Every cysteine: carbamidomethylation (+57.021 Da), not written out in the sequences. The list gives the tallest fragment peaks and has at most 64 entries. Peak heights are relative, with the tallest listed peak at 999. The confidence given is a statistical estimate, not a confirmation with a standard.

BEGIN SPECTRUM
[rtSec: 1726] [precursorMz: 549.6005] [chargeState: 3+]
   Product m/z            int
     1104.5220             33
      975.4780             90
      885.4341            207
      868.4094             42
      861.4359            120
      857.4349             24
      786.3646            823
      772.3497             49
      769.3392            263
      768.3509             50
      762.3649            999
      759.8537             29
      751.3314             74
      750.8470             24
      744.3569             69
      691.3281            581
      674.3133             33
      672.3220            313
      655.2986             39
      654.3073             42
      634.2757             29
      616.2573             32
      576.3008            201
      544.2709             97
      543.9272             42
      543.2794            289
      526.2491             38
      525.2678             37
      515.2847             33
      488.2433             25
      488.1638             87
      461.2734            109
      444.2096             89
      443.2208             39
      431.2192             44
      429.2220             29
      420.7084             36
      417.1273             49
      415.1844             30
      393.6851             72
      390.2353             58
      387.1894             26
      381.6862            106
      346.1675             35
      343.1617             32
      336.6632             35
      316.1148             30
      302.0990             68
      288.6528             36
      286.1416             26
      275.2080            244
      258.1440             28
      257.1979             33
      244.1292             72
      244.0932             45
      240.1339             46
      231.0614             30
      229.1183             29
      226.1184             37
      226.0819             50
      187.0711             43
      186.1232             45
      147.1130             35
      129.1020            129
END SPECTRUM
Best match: KEGEVENVADDADKK - 0.99
Formula: C67H111N19O29
Monoisotopic mass: 1645.7795 Da
Precursor mass error: +0.1 ppm
From protein: Heat shock protein 90 (hsp-90, Q18688)
Species: Caenorhabditis elegans
Order not fixed by the main ion series: G3-E4
Peak annotations: 129.1020: y1-H2O; 147.1130: y1; 187.0711: internal EG; 226.0819: internal EN-H2O; 229.1183: internal EV; 231.0614: internal DD; 240.1339: b2-H2O; 244.0932: internal EN; 244.1292: internal DK; 257.1979: y2-H2O; 258.1440: b2; 275.2080: y2; 286.1416: internal GEV; 288.6528: y5++; 302.0990: internal ADD; 316.1148: internal EGE; 336.6632: b6++; 343.1617: internal VEN; 346.1675: y6++; 381.6862: y7++; 390.2353: y3; 393.6851: b7++; 415.1844: internal EGEV; 417.1273: internal DDAD; 431.2192: y8++; 443.2208: b8++; 444.2096: b4; 461.2734: y4; 488.2433: y9++; 515.2847: a5; 525.2678: b5-H2O; 526.2491: b5-NH3; 543.2794: b5; 543.9272: p-NH3+++; 576.3008: y5; 654.3073: b6-H2O; 655.2986: b6-NH3; 672.3220: b6; 691.3281: y6; 744.3569: y7-H2O; 750.8470: b14++; 751.3314: y14-NH3++; 759.8537: y14++; 762.3649: y7; 768.3509: b7-H2O; 769.3392: b7-NH3; 786.3646: b7; 857.4349: a8; 861.4359: y8; 868.4094: b8-NH3; 885.4341: b8; 975.4780: y9; 1104.5220: y10

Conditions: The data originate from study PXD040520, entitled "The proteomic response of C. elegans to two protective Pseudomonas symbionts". Sample from Caenorhabditis elegans. About 1,500 worms per replicate were lysed with SDS/guanidinium buffer, sonicated with glass beads, reduced, alkylated and digested by SP3. Label-free DDA HCD nanoLC-MS/MS used a 2 h gradient on a 50 cm C18 column with an Orbitrap Fusion Lumos. Sample details: material: whole body; genotype: wild type; treatment: Escherichia coli OP50 (control); time: 12 h post L4 (young adult); medium: peptone-free medium plates. Digestion: trypsin. Mass spectrometer Orbitrap Fusion Lumos, fragmentation HCD.